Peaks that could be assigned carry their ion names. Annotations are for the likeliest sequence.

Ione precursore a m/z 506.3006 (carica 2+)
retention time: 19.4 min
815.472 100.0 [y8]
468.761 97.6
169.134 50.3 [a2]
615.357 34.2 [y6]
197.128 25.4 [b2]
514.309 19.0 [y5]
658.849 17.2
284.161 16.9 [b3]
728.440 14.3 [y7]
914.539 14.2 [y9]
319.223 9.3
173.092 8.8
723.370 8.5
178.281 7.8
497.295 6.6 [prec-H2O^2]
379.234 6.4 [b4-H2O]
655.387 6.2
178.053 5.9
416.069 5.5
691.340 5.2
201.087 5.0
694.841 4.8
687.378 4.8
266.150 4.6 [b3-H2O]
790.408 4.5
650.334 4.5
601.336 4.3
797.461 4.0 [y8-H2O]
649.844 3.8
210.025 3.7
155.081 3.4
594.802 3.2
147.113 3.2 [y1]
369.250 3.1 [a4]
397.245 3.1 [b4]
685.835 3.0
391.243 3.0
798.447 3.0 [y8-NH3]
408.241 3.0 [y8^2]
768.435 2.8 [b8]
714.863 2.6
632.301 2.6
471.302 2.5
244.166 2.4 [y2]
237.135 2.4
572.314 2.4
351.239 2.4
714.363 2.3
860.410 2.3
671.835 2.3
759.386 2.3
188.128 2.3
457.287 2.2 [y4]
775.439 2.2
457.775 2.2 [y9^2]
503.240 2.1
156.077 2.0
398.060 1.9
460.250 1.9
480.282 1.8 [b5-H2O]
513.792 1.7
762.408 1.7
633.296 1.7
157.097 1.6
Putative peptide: PVSLTGGRPK [near certain]
PTMs: none; Calculated monoisotopic mass: 1010.5873 Da; Mass error: -0.6 ppm; Taxon: Homo sapiens; Neutral mass: 1010.587 Da; Stretches of unproven order: G7-R8

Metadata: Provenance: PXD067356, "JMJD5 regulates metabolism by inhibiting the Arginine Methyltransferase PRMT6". Species in the dataset: Homo sapiens and Mus musculus. Sample details: genotype: JMJD5 wild type. The sample was digested using trypsin. MS/MS on Orbitrap Fusion Lumos, fragmentation by HCD.